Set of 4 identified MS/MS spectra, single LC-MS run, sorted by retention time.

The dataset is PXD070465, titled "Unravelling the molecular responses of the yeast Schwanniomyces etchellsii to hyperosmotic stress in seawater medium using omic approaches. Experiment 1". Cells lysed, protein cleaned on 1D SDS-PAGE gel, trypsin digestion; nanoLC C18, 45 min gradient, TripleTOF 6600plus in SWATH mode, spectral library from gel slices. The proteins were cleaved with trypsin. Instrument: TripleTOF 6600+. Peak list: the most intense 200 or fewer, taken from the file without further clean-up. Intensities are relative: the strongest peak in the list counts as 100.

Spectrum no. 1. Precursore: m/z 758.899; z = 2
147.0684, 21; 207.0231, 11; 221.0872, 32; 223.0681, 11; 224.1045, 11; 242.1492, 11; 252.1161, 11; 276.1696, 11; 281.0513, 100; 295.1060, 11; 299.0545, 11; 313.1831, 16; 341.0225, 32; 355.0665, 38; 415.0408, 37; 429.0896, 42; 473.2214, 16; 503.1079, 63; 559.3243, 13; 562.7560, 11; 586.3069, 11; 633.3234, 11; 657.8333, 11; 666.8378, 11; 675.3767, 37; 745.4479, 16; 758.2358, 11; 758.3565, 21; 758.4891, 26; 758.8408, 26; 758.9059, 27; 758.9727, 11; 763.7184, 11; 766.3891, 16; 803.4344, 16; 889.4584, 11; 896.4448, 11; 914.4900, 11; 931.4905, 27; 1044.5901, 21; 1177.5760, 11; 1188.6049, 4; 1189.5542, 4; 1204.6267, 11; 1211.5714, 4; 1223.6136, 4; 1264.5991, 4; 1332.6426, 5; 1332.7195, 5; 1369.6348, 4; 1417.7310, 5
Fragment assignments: [(276.1696, "y2+"), (675.3767, "y6+"), (803.4344, "y7+"), (931.4905, "y8+"), (1044.5901, "y9+"), (1204.6267, "y10+"), (1332.6426, "y11+"), (666.8378, "y11++"), (313.1831, "b3+"), (473.2214, "b4+"), (586.3069, "b5+"), (657.8333, "y11-H2O++"), (1223.6136, "b11-H2O+")]
Top hit: ALQC(+57.02)IQQGQTITR - 99%

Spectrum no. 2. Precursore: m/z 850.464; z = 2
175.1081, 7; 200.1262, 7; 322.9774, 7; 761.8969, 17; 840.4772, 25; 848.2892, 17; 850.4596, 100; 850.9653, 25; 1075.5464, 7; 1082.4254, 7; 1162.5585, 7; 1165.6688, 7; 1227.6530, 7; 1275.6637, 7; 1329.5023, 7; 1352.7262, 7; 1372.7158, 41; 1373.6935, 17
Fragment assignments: [(1075.5464, "y9+"), (1162.5585, "y10+"), (1275.6637, "y11+"), (1372.7158, "y12+")]
Top hit: AKKPISEIENEINSK - 90%

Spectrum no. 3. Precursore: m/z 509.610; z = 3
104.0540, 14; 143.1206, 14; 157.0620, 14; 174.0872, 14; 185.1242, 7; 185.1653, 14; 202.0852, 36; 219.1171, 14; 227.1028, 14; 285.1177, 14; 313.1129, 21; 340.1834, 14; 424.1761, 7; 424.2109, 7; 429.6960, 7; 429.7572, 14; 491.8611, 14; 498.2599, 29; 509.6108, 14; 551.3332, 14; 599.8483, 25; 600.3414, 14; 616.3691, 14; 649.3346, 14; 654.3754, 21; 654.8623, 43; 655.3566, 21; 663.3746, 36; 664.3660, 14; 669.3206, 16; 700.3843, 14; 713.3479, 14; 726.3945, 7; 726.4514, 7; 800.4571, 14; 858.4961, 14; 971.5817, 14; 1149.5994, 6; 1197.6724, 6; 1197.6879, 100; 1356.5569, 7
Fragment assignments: [(616.3691, "y5+"), (858.4961, "y7+"), (429.7572, "y7++"), (971.5817, "y8+"), (1197.6879, "y10+"), (663.3746, "y11++"), (202.0852, "b2+"), (669.3206, "b6+"), (654.3754, "y11-H2O++"), (654.8623, "y11-NH3++"), (313.1129, "b3-NH3+"), (174.0872, "a2+"), (509.6108, "prec+++"), (227.1028, "internal-PE")]
Top hit: SNQPEILEAIREK - 90%

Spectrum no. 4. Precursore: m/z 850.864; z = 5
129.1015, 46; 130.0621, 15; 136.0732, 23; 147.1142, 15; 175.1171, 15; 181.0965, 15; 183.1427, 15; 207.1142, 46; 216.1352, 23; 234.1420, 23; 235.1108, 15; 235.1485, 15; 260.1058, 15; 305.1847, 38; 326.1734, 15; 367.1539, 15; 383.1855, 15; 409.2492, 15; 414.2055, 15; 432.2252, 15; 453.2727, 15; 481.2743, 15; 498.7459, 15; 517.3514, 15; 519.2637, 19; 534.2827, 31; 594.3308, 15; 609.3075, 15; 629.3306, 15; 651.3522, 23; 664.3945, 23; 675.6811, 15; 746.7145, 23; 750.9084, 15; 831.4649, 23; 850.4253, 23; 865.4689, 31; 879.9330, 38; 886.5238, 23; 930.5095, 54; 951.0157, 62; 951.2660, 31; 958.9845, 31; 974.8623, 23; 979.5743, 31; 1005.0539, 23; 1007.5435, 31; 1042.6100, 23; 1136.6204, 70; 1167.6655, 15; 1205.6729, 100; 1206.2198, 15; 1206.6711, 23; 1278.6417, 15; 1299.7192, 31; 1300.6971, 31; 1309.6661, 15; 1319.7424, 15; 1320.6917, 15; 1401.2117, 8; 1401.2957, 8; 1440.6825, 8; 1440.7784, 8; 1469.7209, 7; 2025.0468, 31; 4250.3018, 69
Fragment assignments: [(147.1142, "y1+"), (234.1420, "y2+"), (305.1847, "y3+"), (664.3945, "y6+"), (979.5743, "y9+"), (1205.6729, "y11+"), (1319.7424, "y12+"), (1042.6100, "y19++"), (1167.6655, "y21++"), (831.4649, "y23+++"), (1007.5435, "y28+++"), (235.1108, "b2+"), (930.5095, "b9+"), (534.2827, "b10++"), (879.9330, "b16++"), (958.9845, "b18++"), (746.7145, "b21+++"), (129.1015, "y1-H2O+"), (216.1352, "y2-H2O+"), (594.3308, "y11-H2O++"), (651.3522, "y12-H2O++"), (432.2252, "b4-H2O+"), (1401.2117, "b26-NH3++"), (207.1142, "a2+"), (481.2743, "internal-PGLNV"), (136.0732, "immonium Y"), (1206.6711, "y11+ isotope")]
Top hit: AYSKPGLNVHYVSNIDGTHIAEILKPLNPETTLFLVASK - 90%